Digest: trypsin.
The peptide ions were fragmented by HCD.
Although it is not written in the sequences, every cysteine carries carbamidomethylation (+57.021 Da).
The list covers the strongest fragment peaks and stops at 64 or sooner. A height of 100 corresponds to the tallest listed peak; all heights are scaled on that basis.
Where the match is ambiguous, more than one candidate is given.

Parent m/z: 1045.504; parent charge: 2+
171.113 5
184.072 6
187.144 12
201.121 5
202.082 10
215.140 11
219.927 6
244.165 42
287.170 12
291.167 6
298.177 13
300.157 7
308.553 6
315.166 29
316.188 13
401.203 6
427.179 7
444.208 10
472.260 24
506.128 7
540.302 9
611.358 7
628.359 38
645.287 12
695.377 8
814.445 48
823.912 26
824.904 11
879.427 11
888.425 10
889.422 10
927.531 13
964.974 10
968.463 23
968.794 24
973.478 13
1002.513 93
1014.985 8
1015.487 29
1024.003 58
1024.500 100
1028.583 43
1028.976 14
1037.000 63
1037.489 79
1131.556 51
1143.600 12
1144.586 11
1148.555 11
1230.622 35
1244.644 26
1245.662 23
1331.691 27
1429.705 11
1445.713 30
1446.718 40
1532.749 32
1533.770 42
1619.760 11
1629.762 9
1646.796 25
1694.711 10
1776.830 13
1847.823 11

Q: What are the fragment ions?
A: 244.165: y2; 472.260: y4; 628.359: y5; 814.445: y6; 927.531: y7; 1028.583: y8; 1143.600: y9; 1244.644: y10; 1331.691: y11; 1445.713: y12; 1532.749: y13; 1646.796: y14; 823.912: y14 2+; 888.425: y15 2+; 973.478: y17 2+; 202.082: b2; 315.166: b3; 444.208: b4; 645.287: b6; 1629.762: y14-NH3; 879.427: y15-H2O 2+; 964.974: y17-NH3 2+; 184.072: b2-H2O; 287.170: a3; 1037.000: precursor-NH3 2+; 171.113: int(GL); 187.144: int(TL-CO); 215.140: int(TL); 300.157: int(GLE); 1446.718: y12 isotope

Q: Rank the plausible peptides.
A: (carb)-TGLENSNSTDTLWRPMPK [99%]

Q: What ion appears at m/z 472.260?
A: m/z 472.260 = y4; the last 4 residues (PMPK), charge 1+.